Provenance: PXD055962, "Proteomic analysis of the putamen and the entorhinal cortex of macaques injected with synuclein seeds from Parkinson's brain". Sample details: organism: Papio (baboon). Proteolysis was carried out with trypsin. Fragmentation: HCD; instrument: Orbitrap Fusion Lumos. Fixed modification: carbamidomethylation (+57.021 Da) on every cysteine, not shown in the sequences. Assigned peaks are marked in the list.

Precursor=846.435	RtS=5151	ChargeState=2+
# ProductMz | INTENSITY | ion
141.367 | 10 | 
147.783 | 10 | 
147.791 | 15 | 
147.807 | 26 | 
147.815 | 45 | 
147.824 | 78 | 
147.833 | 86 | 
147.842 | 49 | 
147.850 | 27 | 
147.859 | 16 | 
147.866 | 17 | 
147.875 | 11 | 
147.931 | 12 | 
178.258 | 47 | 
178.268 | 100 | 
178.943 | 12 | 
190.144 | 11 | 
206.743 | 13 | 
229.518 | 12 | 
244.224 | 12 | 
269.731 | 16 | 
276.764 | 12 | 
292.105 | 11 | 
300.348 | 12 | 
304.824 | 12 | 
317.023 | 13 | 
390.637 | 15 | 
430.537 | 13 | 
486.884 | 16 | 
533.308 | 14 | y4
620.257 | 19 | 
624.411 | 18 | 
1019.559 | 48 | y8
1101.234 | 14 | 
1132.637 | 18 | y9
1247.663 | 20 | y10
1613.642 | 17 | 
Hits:
- SGSNVDLPFLEWVTK 90%
Calculated mass: 1690.8566 Da
Share of listed intensity explained: 11%
Cleavages seen: 4 of 14
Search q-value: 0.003
Neutral mass: 1690.855 Da
Termini: one end was not made by the enzyme